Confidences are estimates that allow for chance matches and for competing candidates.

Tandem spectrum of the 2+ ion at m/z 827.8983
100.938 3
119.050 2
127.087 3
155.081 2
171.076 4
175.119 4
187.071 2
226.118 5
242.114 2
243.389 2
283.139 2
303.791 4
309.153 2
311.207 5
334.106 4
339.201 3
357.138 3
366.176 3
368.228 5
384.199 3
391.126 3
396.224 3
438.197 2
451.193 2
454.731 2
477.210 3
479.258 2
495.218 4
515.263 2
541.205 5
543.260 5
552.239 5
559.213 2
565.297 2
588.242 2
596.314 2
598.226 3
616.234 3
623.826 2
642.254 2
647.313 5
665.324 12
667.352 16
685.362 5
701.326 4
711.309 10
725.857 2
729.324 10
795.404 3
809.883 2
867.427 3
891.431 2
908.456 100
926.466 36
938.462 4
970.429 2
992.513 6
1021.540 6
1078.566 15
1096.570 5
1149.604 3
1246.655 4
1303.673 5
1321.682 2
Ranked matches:
1. M(ox)DQPAGLQVDYVFR (good, 90%)
Modified residues: oxidation on M1
Chemical formula: C73H111N19O23S
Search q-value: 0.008
Protein: Centrosomal protein CCDC61 (CCDC61, Q9Y6R9)
Protein positions: 1-14
Peak labels:
| m/z | ion |
|---|---|
| 175.119 | y1 |
| 226.118 | internal QP |
| 339.201 | internal PAGL |
| 391.126 | b3 |
| 454.731 | y7-H2O++ |
| 495.218 | b5-CH4SO |
| 541.205 | b5-H2O |
| 552.239 | b6-CH4SO |
| 559.213 | b5 |
| 588.242 | a6 |
| 598.226 | b6-H2O |
| 616.234 | b6 |
| 623.826 | y11-H2O++ |
| 665.324 | b7-CH4SO |
| 701.326 | a7 |
| 711.309 | b7-H2O |
| 729.324 | b7 |
| 908.456 | y7-H2O |
| 926.466 | y7 |
| 1021.540 | y8-H2O |
| 1078.566 | y9-H2O |
| 1096.570 | y9 |
| 1149.604 | y10-H2O |
| 1246.655 | y11-H2O |

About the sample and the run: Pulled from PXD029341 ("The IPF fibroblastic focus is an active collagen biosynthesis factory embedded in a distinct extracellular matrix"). Sample source (organism): Homo sapiens. Sample details: material: lung tissue, laser capture microdissected; clinical group: idiopathic pulmonary fibrosis. Digestion enzyme: trypsin. Note that the data were acquired on Q Exactive HF with HCD fragmentation.